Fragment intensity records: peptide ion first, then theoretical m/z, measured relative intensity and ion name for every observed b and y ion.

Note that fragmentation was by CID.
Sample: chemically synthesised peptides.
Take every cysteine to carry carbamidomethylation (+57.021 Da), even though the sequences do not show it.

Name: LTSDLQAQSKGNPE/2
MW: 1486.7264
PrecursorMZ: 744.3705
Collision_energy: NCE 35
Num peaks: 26
245.11 35 y2
359.16 1 y3
416.18 2 y4
417.20 4 b4
479.73 1 y9^2+
530.28 3 b5
544.27 6 y5
565.30 2 b11^2+
622.32 13 b12^2+
631.30 15 y6
637.30 4 y12^2+
658.34 10 b6
670.84 12 b13^2+
687.83 3 y13^2+
729.38 6 b7
759.36 8 y7
830.40 22 y8
857.44 8 b8
944.47 3 b9
958.46 11 y9
1071.54 5 y10
1072.56 8 b10
1129.58 3 b11
1186.57 2 y11
1243.63 100 b12
1273.60 2 y12

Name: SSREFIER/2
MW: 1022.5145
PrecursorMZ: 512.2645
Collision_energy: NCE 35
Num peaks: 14
175.12 59 y1
304.16 14 y2
331.17 31 b3
347.18 3 y5^2+
360.69 28 b6^2+
417.25 14 y3
425.23 34 y6^2+
460.22 34 b4
468.75 28 y7^2+
564.31 34 y4
607.28 10 b5
693.36 34 y5
720.37 34 b6
849.41 100 b7

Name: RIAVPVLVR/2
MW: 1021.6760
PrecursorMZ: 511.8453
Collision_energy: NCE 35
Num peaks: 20
175.12 53 y1
269.18 6 b5^2+
270.19 3 b2
274.19 5 y2
292.20 3 y5^2+
318.71 2 b6^2+
341.23 4 b3
375.26 12 b7^2+
387.27 2 y3
424.79 3 b8^2+
440.30 26 b4
486.34 2 y4
537.35 2 b5
583.39 38 y5
636.42 56 b6
682.46 13 y6
749.50 89 b7
753.50 50 y7
848.57 100 b8
866.58 87 y8

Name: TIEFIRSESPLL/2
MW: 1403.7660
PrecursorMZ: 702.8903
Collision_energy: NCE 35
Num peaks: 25
215.14 3 b2
245.19 3 y2
342.24 44 y3
344.18 6 b3
429.27 35 y4
457.77 2 y8^2+
491.25 6 b4
532.27 2 b9^2+
558.31 1 y5
580.80 26 b10^2+
595.82 17 y10^2+
604.33 7 b5
637.34 47 b11^2+
645.35 14 y6
652.37 2 y11^2+
760.44 17 b6
801.45 24 y7
847.47 3 b7
914.53 12 y8
976.51 63 b8
1061.60 14 y9
1063.54 100 b9
1160.59 2 b10
1190.64 27 y10
1273.68 3 b11

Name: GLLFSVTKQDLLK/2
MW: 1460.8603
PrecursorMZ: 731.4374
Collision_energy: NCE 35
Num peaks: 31
260.20 8 y2
284.20 17 b3
372.73 1 y6^2+
373.28 20 y3
423.76 2 b8^2+
431.27 4 b4
472.79 5 y8^2+
487.79 2 b9^2+
488.31 11 y4
516.31 18 y9^2+
518.30 6 b5
545.30 5 b10^2+
589.84 69 y10^2+
601.84 4 b11^2+
616.37 31 y5
617.37 10 b6
646.38 78 y11^2+
658.38 2 b12^2+
702.93 11 y12^2+
718.41 8 b7
744.46 26 y6
845.51 95 y7
846.51 24 b8
944.58 42 y8
974.57 9 b9
1031.61 100 y9
1089.59 44 b10
1178.68 45 y10
1202.68 31 b11
1291.76 5 y11
1315.76 32 b12

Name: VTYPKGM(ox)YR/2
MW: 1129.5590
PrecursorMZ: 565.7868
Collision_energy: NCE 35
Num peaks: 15
175.12 2 y1
201.12 4 b2
335.67 13 y5^2+
338.18 2 y2
384.20 58 y6^2+
461.24 1 b4
465.73 98 y7^2+
478.73 7 b8^2+
485.22 1 y3
516.25 27 y8^2+
542.24 22 y4
670.33 9 y5
767.39 100 y6
930.45 11 y7
956.45 3 b8

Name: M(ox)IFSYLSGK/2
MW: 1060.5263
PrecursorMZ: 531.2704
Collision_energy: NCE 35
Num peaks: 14
204.13 2 y2
261.13 19 b2
291.17 8 y3
401.21 1 y7^2+
404.25 6 y4
408.20 12 b3
495.23 2 b4
567.31 7 y5
654.35 28 y6
771.37 4 b6
801.41 100 y7
858.41 1 b7
914.50 3 y8
915.43 2 b8